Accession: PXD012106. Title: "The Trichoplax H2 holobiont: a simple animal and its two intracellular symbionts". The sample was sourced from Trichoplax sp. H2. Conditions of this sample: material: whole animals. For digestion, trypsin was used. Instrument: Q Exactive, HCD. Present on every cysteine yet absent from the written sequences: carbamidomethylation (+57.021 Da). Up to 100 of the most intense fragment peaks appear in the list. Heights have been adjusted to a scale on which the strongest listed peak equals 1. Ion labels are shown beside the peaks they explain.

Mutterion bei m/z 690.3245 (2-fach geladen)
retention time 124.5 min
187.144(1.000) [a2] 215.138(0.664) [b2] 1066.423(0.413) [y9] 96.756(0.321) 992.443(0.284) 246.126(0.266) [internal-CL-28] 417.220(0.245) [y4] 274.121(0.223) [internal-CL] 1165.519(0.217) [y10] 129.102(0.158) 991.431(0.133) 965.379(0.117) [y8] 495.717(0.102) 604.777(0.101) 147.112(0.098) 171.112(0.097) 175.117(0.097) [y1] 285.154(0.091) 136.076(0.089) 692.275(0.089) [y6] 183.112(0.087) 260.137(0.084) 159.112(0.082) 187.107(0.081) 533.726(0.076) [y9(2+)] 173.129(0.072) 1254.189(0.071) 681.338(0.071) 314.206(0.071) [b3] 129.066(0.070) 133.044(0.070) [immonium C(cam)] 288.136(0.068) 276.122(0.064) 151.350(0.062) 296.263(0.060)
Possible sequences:
1) TIVTCLCDGGQR - 99%
Formula: C54H94N18O20S2
Calculated monoisotopic mass: 1378.6333 Da
Mass error: +0.8 ppm
Bond coverage: 6 of 11
Stretches of unproven order: T1-I2, C5-L6, C7-D8, G9-Q11